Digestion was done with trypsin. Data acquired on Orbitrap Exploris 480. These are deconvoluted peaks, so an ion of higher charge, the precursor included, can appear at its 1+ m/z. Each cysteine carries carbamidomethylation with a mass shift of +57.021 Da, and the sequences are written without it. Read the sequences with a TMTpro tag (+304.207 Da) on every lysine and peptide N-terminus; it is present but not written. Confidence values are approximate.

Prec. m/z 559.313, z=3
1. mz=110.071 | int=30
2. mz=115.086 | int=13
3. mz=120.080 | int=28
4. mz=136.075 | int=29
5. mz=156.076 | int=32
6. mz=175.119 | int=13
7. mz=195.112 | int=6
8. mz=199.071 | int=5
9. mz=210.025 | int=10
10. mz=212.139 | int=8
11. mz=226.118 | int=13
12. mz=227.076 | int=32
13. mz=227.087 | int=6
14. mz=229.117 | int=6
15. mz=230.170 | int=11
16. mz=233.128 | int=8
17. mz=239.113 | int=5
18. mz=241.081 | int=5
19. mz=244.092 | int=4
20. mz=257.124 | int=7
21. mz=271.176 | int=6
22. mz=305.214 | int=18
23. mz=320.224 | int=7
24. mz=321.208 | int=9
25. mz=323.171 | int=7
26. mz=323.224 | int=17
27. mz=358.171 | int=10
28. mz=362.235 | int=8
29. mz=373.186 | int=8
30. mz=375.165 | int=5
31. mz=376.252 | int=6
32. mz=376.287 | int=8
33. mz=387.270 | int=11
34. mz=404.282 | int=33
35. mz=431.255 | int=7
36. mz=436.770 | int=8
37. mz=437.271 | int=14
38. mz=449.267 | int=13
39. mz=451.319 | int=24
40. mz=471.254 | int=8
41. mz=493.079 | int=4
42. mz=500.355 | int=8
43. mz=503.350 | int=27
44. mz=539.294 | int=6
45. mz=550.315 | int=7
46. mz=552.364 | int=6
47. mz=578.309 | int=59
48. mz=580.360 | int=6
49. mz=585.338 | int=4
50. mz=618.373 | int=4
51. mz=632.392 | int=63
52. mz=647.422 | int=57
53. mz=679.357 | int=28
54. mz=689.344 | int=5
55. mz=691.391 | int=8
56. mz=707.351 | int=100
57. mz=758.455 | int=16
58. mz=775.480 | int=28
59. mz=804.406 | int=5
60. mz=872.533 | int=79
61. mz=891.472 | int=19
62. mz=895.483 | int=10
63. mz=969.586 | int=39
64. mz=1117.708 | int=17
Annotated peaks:
mz,ion
175.119,y1 +R
387.270,y3 +VL
500.355,y4 +I
647.422,y5 +F
775.480,y6 +Q
872.533,y7 +P
436.770,y7^2
969.586,y8 +P
362.235,b1 +G
449.267,b2 +S
578.309,b3 +Q(+0.98)
707.351,b4 +E
804.406,b5 +P
271.176,y2-NH3
758.455,y6-NH3
431.255,b2-H2O
689.344,b4-H2O
550.315,a3
679.357,a4
195.112,int PP
226.118,int PQ
323.171,int PPQ
373.186,int PQF
585.338,int PQFIV
120.080,F immonium
305.214,whole tag
Peptide: GSQ(+0.98)EPPQFIVLR, fairly high
PTMs: deamidation on Q3
Chemical formula: C70[13C]7H123N17[15N]2O22
Intensity explained: 53%
Bonds covered: 10 of 11
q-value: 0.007
Measured neutral mass: 1674.917 Da
Order not shown by the fragments: V10-L11